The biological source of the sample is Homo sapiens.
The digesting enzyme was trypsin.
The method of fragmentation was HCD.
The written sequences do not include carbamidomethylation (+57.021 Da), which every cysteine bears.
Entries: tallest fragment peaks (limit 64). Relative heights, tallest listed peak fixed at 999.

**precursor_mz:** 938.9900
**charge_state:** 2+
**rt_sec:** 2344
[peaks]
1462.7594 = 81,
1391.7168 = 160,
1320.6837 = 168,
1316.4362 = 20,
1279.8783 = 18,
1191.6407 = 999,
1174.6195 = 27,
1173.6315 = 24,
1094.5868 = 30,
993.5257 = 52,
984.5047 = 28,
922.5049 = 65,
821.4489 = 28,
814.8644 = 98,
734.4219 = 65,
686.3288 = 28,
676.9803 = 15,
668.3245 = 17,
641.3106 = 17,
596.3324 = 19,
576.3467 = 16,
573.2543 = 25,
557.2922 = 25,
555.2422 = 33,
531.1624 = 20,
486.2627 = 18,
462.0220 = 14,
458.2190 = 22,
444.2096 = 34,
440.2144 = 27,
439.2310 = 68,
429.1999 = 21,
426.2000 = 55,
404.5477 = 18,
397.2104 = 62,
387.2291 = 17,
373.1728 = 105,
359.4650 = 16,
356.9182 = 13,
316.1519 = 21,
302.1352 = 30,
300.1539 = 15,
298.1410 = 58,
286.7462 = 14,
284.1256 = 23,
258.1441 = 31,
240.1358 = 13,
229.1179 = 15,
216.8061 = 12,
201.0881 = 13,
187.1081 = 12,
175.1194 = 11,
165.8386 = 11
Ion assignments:
| m/z | ion |
|---|---|
| 175.12 | y1 +R |
| 439.23 | y3 +YT |
| 734.42 | y6 +PVV |
| 821.45 | y7 +S |
| 922.50 | y8 +T |
| 993.53 | y9 +A |
| 1094.59 | y10 +T |
| 1191.64 | y11 +P |
| 596.33 | y11 2+ |
| 1320.68 | y12 +Q[Deamidated] |
| 1391.72 | y13 +A |
| 1462.76 | y14 +A |
| 229.12 | b2 +ID |
| 316.15 | b3 +S |
| 486.26 | b5 +VA |
| 557.29 | b6 +A |
| 686.33 | b7 +Q[Deamidated] |
| 1173.63 | y11-H2O |
| 1174.62 | y11-NH3 |
| 298.14 | b3-H2O |
| 397.21 | b4-H2O |
| 668.32 | b7-H2O |
| 187.11 | SV internal |
| 201.09 | AQ[Deamidated] internal |
| 240.14 | SVA-H2O internal |
| 258.14 | SVA internal |
| 284.13 | DSV-H2O internal |
| 302.14 | DSV internal |
| 373.17 | DSVA internal |
Peptide: IDSVAAQ[Deamidated]PTATSPVVYTR (confidence 0.99)
Mods: deamidation on Q7
Theoretical neutral mass: 1875.9578 Da
Share of listed intensity explained: 80%
Measured neutral mass: 1875.965 Da